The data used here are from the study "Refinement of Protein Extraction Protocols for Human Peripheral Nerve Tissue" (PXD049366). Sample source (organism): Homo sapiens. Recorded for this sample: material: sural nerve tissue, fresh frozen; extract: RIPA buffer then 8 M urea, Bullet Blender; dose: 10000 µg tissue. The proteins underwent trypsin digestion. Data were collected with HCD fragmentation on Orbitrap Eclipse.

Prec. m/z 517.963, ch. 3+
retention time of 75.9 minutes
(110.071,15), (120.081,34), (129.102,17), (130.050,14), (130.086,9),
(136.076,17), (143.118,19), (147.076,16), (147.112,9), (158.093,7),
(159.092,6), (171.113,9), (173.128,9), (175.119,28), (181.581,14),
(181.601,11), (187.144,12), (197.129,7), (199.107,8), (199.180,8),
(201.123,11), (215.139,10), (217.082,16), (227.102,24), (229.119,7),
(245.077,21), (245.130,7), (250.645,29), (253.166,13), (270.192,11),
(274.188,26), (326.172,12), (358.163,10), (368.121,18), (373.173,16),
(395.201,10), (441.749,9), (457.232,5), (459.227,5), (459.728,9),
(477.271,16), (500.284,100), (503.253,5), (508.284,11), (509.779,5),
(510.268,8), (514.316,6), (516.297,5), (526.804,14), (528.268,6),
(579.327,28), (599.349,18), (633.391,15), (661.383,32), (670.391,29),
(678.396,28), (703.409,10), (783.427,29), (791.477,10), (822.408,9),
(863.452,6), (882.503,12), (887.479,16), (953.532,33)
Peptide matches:
#1 KLPEVSEVAVPEVR, probability 90%
Modified residues: none
Monoisotopic mass: 1550.8668 Da
Share of listed intensity explained: 36%
Cleavages seen: 6 of 13
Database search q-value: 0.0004
From protein: Periaxin (PRX, Q9BXM0)
Observed mass: 1550.867 Da
Peptide ends: one end was not made by the enzyme
Stretches of unproven order: K1-E7, P11-E12
What each peak is: {"y4+": 500.28, "b9+": 953.53, "b7+": 783.43, "y4++": 250.65, "y6+": 670.39, "y1+": 175.12, "y2+": 274.19, "y5+": 599.35, "b9++": 477.27, "b10++": 526.80, "int PEV": 326.17, "b8+": 882.50, "b8++": 441.75, "y1-NH3+": 158.09}